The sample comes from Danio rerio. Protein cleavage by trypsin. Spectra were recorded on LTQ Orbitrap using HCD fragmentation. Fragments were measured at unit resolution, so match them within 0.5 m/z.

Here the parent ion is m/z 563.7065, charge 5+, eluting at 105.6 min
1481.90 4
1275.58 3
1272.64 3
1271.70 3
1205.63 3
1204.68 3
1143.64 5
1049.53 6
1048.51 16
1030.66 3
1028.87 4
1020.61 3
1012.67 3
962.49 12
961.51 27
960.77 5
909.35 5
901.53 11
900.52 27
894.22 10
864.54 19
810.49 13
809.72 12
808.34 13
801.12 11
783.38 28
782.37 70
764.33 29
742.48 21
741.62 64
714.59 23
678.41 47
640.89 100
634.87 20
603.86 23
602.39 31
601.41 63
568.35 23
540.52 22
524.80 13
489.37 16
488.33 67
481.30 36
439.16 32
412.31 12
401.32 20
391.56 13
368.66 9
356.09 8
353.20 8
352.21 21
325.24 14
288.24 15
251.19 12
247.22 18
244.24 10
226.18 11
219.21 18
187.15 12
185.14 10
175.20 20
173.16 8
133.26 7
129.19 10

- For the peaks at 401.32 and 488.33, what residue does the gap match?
  Gap 87.01: serine (S), residue mass 87.03.

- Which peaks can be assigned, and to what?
  175.20 = y1; 187.15 = a2; 288.24 = y2; 352.21 = b3; 391.56 = b7(2+); 401.32 = y3; 488.33 = y4; 489.37 = y4 iso1; 540.52 = y14(3+) or b10-H2O(2+); 601.41 = y5; 602.39 = y5 iso1; 640.89 = y17(3+); 678.41 = y18(3+); 714.59 = y6; 741.62 = y13(2+); 764.33 = b7-H2O; 782.37 = b7; 783.38 = b7 iso1; 801.12 = y14-H2O(2+); 894.22 = b16(2+) or y16-H2O(2+); 900.52 = y8; 901.53 = y8 iso1; 960.77 = y17(2+); 1143.64 = y10; 1271.70 = y11; 1272.64 = y11 iso1; 1481.90 = y13

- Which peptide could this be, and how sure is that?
  TLHLDDSIDSVHPIQDKDAILSILR
P(correct): 99%

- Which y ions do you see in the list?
  y1, y2, y3, y4, y5, y6, y8, y10, y11, y13, y17 and y18.